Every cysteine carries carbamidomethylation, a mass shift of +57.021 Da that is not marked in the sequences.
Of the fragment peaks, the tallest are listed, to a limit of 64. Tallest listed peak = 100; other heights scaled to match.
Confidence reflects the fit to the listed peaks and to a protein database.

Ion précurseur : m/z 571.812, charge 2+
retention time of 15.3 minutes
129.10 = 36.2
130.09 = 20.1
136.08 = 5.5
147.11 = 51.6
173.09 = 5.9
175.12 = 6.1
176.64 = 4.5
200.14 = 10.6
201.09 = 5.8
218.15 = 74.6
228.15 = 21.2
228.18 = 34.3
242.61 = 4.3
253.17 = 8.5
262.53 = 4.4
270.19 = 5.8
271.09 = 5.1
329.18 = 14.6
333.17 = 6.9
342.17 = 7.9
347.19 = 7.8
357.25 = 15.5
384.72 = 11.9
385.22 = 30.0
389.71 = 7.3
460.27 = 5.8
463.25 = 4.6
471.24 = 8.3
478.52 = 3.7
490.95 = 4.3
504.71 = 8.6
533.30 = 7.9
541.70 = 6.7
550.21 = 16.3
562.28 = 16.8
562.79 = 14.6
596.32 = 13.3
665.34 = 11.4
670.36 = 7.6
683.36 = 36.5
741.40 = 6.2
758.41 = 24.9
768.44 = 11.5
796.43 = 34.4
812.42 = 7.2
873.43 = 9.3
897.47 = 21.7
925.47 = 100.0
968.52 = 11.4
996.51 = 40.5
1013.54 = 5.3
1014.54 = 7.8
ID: IRDPNSLEAK
Estimated confidence: 99%
PTMs: none | Intensity explained: 69% | Backbone bonds with an ion: 7 of 9 | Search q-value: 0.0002 | From protein: Matrix metallopeptidase 7 (MMP7, A0A9L0T9Q1) | Organism: Equus caballus | Neutral mass: 1141.609 Da
Explained peaks: {"129.10": "y1-H2O", "130.09": "y1-NH3", "147.11": "y1", "173.09": "internal EA-CO", "200.14": "y2-H2O", "201.09": "internal EA", "218.15": "y2", "253.17": "b2-NH3", "270.19": "b2", "329.18": "y3-H2O", "333.17": "b6-H2O²⁺", "342.17": "b6²⁺", "347.19": "y3", "385.22": "b3", "389.71": "b7-H2O²⁺", "460.27": "y4", "596.32": "b5", "665.34": "b6-H2O", "683.36": "b6", "758.41": "y7", "768.44": "a7", "796.43": "b7", "873.43": "y8", "925.47": "b8", "968.52": "a9", "996.51": "b9"}

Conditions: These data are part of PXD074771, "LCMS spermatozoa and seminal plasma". Sampled organism(s): Equus caballus. The sample: material: spermatozoa (semen pellet). Digestion protease: trypsin. MS2 spectra: HCD, acquired on Q Exactive HF.